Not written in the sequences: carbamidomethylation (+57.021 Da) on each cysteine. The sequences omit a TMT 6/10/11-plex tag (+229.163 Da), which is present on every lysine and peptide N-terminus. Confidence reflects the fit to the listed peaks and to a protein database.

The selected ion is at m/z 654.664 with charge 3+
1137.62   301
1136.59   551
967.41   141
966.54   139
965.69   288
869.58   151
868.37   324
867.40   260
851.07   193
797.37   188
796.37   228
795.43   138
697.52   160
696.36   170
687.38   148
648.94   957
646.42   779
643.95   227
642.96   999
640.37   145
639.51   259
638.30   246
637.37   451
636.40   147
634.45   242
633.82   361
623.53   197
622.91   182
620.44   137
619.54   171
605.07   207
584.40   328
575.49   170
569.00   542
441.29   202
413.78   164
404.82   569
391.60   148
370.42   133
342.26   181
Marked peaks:
- 696.36: y6
- 795.43: y7
- 1136.59: y10
- 569.00: y10++
- 370.42: b5++
- 413.78: b6++
- 584.40: b9++
- 633.82: b10++
- 851.07: b14++
- 575.49: b9-H2O++
- 648.94: prec-H2O+++
- 1137.62: y10 iso1
First choice: AVTHTSPEDVSFAESR
P(correct): 0.90
Mods: only the fixed ones
Elemental formula: C81[13C]4H133N22[15N]O30
Theoretical neutral mass: 1960.9693 Da
Intensity explained: 35%
Backbone bonds with an ion: 5 of 15
Organism: Homo sapiens
Precursor neutral mass: 1960.970 Da
Stretches of unproven order: A1-T5, P7-D9, S11-E14, S15-R16

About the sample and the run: Sample: Homo sapiens. Sample details: material: GFP-trap pulldown from cultured cells; treatment: GFP-trap pull-down; method: TMT 10plex, high-pH fractionated, SPS-MS3, Proteome Discoverer result file. The sample was digested using trypsin. Peptide fragmentation: CID. Fragment m/z values are accurate only to about 0.5.